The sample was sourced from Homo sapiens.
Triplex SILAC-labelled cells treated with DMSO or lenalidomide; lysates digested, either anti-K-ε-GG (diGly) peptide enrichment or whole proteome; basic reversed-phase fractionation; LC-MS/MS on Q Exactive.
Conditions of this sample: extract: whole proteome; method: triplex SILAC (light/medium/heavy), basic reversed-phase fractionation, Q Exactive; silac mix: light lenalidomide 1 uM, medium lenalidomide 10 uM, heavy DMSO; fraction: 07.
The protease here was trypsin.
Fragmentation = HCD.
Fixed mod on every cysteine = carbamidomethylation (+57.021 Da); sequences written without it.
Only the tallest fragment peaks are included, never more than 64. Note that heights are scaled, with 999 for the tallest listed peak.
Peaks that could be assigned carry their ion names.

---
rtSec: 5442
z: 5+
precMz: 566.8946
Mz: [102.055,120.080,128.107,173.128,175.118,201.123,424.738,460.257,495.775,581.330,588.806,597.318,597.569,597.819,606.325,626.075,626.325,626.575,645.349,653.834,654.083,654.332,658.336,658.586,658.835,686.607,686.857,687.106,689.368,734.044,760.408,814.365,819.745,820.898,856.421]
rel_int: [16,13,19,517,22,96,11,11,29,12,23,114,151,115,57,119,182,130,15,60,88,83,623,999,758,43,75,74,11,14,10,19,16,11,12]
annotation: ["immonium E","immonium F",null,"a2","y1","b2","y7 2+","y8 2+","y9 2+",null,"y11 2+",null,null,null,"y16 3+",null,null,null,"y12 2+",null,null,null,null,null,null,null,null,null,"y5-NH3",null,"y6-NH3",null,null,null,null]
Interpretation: SLEDGLNRELREELGEAAAAFRVER
P(correct): 90%
Mods: none; Chemical formula: C119H196N38O42; Bond coverage: 8 of 24; Protein match: U8 snoRNA-decapping enzyme (NUDT16, Q96DE0); Protein's organism: Homo sapiens; Observed mass: 2829.437 Da; Order taken from the database: S1-L2, E3-E9, L10-E13, G15-E16, A19-E24